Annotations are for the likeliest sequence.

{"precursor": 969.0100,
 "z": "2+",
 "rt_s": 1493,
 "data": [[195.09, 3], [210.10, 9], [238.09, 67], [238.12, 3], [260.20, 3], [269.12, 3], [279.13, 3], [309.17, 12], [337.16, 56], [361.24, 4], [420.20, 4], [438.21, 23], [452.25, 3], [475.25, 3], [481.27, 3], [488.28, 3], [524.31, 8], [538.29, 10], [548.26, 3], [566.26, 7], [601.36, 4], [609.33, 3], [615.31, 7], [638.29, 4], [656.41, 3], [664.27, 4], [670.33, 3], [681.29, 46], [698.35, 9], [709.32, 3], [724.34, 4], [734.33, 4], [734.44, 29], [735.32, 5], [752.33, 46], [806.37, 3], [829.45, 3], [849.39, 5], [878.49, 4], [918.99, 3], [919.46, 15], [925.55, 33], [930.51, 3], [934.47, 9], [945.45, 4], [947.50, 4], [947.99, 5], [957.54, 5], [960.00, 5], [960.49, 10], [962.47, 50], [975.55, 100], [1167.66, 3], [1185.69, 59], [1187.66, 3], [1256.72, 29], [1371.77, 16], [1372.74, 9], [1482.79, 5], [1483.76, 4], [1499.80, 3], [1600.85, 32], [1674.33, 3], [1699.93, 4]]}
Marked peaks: 210.10 is a(2); 238.09 is b(2); 260.20 is y(2); 309.17 is a(3); 337.16 is b(3); 361.24 is y(3); 420.20 is b(4)-H2O; 438.21 is b(4); 452.25 is int PIPGS; 475.25 is int PLYT; 488.28 is y(9)++; 524.31 is y(4); 548.26 is b(5)-H2O; 566.26 is b(5); 615.31 is int PGSPLY; 664.27 is b(6)-NH3; 681.29 is b(6); 698.35 is b(14)-H2O++; 734.33 is b(7)-H2O; 734.44 is y(6); 752.33 is b(7); 849.39 is b(8); 878.49 is y(8); 918.99 is y(17)++; 934.47 is a(9); 945.45 is b(9)-NH3; 957.54 is y(9)-H2O; 960.00 is prec-H2O++; 960.49 is prec-NH3++; 962.47 is b(9); 975.55 is y(9); 1167.66 is y(11)-H2O; 1185.69 is y(11); 1256.72 is y(12); 1371.77 is y(13); 1482.79 is y(14)-NH3; 1499.80 is y(14); 1600.85 is y(15); 1699.93 is y(16)
Peptide call: (+43.01)-GHVTQDAPIPGSPLYTIK
How sure: very strong
Molecular formula: C87H137N23O27 | Precursor mass error: +0.0 ppm | Matched intensity: 84% | Cleavages seen: 14 of 17 | Protein: 116 kDa U5 small nuclear ribonucleoprotein component (EFTUD2, Q15029) | Location: 855-872 | Residues whose order the peaks leave open: G11-S12, P13-L14, I17-K18

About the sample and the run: Sample origin: Homo sapiens. Sample details: run type: fraction series; strain: HEK293; material: cells; fraction: 08. The protein sample was treated with trypsin for digestion. How were the ions fragmented? By HCD.